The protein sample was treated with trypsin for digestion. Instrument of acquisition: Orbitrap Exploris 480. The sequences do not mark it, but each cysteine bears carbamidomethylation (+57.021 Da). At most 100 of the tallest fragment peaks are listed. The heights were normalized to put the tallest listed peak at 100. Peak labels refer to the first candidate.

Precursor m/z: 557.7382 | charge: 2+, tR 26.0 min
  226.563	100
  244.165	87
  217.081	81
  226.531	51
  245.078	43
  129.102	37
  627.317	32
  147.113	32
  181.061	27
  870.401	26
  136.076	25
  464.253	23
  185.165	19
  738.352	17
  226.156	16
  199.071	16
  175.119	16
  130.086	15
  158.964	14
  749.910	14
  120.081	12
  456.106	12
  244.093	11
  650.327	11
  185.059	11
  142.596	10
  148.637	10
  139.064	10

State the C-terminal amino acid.
Lysine (K).

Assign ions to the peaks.
y1 +K: 147.11
y2 +P: 244.17
y4 +GY: 464.25
y5 +Y: 627.32
y7 +DQ: 870.40
b2 +DE: 245.08
y1-H2O: 129.10
y1-NH3: 130.09
y2-H2O: 226.16
y6-NH3: 738.35
a2: 217.08
int(DQ): 244.09
imm. Y: 136.08

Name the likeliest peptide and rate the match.
  DEDQYGYPK: confident

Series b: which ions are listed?
b2.

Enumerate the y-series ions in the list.
y1, y2, y4, y5 and y7.

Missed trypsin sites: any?
None present.

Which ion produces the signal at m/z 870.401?
mz=870.401; ion=y7; description=the last 7 residues (DQYGYPK), charge 1+